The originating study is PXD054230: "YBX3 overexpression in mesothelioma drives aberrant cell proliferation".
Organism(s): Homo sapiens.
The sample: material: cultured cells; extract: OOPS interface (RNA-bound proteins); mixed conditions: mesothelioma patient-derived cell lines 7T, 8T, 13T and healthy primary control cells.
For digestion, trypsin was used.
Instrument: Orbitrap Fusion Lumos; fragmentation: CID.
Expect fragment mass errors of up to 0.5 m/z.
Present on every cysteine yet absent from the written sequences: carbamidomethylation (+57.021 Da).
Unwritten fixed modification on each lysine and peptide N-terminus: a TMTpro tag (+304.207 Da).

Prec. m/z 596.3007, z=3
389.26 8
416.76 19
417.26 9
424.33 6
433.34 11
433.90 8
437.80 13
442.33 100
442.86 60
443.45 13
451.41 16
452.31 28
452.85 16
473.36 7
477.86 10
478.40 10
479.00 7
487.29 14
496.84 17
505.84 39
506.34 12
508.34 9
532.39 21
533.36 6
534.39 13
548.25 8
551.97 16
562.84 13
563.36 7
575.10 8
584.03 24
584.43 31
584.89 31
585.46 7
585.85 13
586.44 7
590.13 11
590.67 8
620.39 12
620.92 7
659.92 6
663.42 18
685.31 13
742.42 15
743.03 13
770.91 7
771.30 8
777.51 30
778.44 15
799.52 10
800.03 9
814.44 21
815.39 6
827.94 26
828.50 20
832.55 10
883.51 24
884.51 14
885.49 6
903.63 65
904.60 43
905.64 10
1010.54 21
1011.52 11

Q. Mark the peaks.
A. 548.25: y6 | 685.31: y7 | 814.44: y8 | 1010.54: y10 | 505.84: y10²⁺ | 562.84: y11²⁺ | 532.39: b3 | 663.42: b4 | 777.51: b5 | 487.29: b7²⁺ | 551.97: b8²⁺ | 620.39: b9²⁺ | 742.42: b11²⁺ | 770.91: b12²⁺ | 799.52: b13²⁺ | 827.94: b14²⁺ | 659.92: b10-H2O²⁺ | 433.34: a2 or y5-H2O | 590.67: precursor-H2O³⁺ | 533.36: b3 M+1 | 778.44: b5 M+1 | 815.39: y8 M+1 | 1011.52: y10 M+1

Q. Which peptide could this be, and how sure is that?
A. GVAMNPVEHPFGGGN
Probability: 99%

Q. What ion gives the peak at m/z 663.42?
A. m/z 663.42 corresponds to b4, i.e. the first 4 residues (GVAM), charge 1+.

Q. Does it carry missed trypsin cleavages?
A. None present.

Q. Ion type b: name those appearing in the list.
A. b3, b4, b5, b7, b8, b9, b11, b12, b13 and b14.